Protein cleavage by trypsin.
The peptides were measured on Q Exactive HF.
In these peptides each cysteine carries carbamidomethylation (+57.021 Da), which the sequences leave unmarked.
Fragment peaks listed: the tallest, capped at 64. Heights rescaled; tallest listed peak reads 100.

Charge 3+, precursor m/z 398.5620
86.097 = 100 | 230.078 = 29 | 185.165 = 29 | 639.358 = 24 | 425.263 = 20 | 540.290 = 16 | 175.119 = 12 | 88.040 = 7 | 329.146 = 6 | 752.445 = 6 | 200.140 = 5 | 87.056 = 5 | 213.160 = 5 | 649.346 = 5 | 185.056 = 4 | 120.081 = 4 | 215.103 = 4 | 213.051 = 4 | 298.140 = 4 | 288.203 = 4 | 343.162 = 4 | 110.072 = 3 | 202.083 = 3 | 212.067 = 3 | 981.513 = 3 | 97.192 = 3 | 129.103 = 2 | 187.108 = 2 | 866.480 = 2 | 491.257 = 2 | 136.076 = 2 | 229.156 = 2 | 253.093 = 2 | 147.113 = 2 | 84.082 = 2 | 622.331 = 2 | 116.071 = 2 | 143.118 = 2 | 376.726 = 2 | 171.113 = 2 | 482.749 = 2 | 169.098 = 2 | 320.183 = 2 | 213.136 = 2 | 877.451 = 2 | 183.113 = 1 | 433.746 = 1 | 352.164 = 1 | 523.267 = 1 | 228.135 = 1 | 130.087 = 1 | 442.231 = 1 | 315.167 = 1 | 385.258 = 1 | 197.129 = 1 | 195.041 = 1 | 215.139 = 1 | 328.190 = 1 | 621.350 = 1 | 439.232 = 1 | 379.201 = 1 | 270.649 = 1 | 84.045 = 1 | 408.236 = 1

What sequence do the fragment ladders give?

Precursor m/z = 398.5620, charge = 3+, neutral mass = 1192.664 Da.

y series (read from the C-terminus; start 19.018, water plus a proton):
y1 175.119: +156.101 = R
y2 288.203: +113.084 = L/I
y3 425.263: +137.060 = H
y4 540.290: +115.027 = D
y5 639.358: +99.068 = V
y6 752.445: +113.087 = L/I
y7 866.480: +114.035 = N
y8 981.513: +115.033 = D
Beyond the last y ion, up to the whole peptide (MH+): 212.16 = a mass that would fit L/I + V

Reading from the N-terminal end, the b series starts at a proton (1.007):
b2 213.160: +212.153 = a mass that would fit L/I + V
b3 328.190: +115.030 = D
b4 442.231: +114.041 = N

What the steps support is {212.153}DNLVDHLR; they leave the rest open. Mass does not tell L from I, so L stands for either.

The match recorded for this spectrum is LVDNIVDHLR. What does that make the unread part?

212.153 Da is LV, whose residues add up to 212.152.
Calculated mass 1192.656 Da; observed 1192.664 Da.

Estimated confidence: almost certain
Explained peaks: 86.097 L/I immonium, 87.056 N immonium, 88.040 D immonium, 110.072 H immonium, 175.119 y1, 185.165 a2, 187.108 int(VD-CO), 200.140 int(NI-CO), 202.083 int(DN-CO), 213.136 y3^2+, 213.160 b2, 215.103 int(VD), 228.135 int(NI), 230.078 int(DN), 253.093 int(DH), 270.649 y4^2+, 288.203 y2, 320.183 y5^2+, 328.190 b3, 329.146 int(VDN), 343.162 int(DNI), 352.164 int(VDH), 376.726 y6^2+, 408.236 y3-NH3, 425.263 y3, 433.746 y7^2+, 442.231 b4, 482.749 y8-NH3^2+, 491.257 y8^2+, 523.267 y4-NH3, 540.290 y4, 621.350 y5-H2O, 622.331 y5-NH3, 639.358 y5, 752.445 y6, 866.480 y7, 981.513 y8